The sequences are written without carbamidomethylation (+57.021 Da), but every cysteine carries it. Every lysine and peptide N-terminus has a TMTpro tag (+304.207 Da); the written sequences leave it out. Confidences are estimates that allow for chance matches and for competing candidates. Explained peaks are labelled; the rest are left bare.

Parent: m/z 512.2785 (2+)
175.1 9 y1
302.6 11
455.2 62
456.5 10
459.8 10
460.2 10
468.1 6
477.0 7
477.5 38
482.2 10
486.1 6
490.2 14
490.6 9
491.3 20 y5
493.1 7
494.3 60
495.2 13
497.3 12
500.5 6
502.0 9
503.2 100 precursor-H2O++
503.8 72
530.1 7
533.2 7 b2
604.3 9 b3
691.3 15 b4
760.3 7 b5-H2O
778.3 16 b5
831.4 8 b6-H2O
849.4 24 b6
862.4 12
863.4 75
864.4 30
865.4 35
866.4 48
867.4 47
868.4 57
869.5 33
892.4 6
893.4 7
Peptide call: NNASSAR (highly likely, 95%)
Elemental formula: C34[13C]7H71N13[15N]2O15; Calculated monoisotopic mass: 1022.5430 Da; Error: -0.5 ppm; Explained intensity: 23%; Cleavages seen: 5 of 6; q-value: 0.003; Measured neutral mass: 1022.542 Da

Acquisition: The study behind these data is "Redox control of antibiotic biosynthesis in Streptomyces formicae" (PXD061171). Material from Streptomyces formicae was analysed. The proteins were cleaved with trypsin. Acquisition: CID on Orbitrap Eclipse. Fragments were measured at unit resolution, so match them within 0.5 m/z.